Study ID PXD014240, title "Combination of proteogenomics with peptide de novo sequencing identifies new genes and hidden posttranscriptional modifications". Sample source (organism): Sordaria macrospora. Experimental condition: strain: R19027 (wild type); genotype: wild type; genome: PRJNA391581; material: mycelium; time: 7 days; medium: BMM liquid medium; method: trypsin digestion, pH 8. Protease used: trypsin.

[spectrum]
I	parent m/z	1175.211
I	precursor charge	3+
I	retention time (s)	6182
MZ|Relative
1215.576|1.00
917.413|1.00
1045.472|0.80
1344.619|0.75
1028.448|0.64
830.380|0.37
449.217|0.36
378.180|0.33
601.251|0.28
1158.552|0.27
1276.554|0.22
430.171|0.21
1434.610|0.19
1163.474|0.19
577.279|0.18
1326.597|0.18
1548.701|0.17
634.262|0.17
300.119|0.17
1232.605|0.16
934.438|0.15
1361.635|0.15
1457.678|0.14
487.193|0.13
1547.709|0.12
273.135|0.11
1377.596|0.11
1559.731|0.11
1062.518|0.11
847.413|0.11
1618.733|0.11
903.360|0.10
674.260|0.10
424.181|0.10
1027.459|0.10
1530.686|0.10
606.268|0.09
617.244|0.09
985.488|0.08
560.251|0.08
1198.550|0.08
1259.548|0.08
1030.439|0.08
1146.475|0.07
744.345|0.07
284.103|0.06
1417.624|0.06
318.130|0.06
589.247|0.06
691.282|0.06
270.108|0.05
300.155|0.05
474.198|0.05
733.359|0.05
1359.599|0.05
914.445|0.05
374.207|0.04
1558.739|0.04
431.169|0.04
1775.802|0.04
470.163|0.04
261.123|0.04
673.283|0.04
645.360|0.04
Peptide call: not identified